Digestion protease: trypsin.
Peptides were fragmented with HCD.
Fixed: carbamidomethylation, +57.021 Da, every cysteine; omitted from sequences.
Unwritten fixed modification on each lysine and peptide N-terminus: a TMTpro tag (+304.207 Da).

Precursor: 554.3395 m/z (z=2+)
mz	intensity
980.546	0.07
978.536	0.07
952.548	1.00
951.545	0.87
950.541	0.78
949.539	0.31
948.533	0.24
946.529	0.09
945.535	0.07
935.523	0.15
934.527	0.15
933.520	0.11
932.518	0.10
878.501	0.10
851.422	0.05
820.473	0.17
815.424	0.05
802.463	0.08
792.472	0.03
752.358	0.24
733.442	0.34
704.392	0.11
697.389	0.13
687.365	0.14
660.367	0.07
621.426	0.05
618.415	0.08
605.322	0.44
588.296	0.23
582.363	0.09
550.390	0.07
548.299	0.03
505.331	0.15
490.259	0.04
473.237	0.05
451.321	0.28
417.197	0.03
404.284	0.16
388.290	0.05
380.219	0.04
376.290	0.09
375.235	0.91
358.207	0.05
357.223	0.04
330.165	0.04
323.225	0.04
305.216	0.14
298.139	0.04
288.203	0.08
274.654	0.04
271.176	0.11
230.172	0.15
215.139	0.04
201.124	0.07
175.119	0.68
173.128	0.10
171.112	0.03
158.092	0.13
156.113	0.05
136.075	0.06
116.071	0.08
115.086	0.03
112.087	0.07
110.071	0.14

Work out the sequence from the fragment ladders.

The precursor sits at m/z 554.3395 with charge 2+, so the neutral mass is 1106.664 Da.

y series, read from the C-terminus, starting from water plus a proton (19.018):
y1 175.119: +156.101 = R
y2 288.203: +113.084 = L/I
y3 375.235: +87.032 = S
y4 490.259: +115.024 = D
y6 704.392: +214.133 = perhaps L/I + T (order unknown)
The gap from the last y ion to the whole peptide (MH+) is 403.28, which corresponds to V with the terminal +304.21

b ions, from the N-terminus, starting at a proton (1.007):
b1 404.284: +403.277 = V with the terminal +304.21
b2 505.331: +101.047 = T
b3 618.415: +113.084 = L/I
b4 733.442: +115.027 = D
b5 820.473: +87.031 = S
Last b -> MH+ - H2O (whole peptide): 269.19 = perhaps L/I + R (order unknown)

The matching peptide is VTLDSLR; 1106.662 Da is its calculated mass. The masses do not tell L from I, so that choice is not read from the ladders.

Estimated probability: 99%
What each peak is: immonium R-NH3 (112.087), y1-NH3 (158.092), y1 (175.119), y2-NH3 (271.176), y2 (288.203), tag ion (305.216), TLD internal (330.165), y3-H2O (357.223), y3-NH3 (358.207), y3 (375.235), a1 (376.290), b1 (404.284), TLDS internal (417.197), y4-NH3 (473.237), y4 (490.259), b2 (505.331), b3 (618.415), y6-NH3 (687.365), y6 (704.392), b4 (733.442), b5-H2O (802.463), b5 (820.473)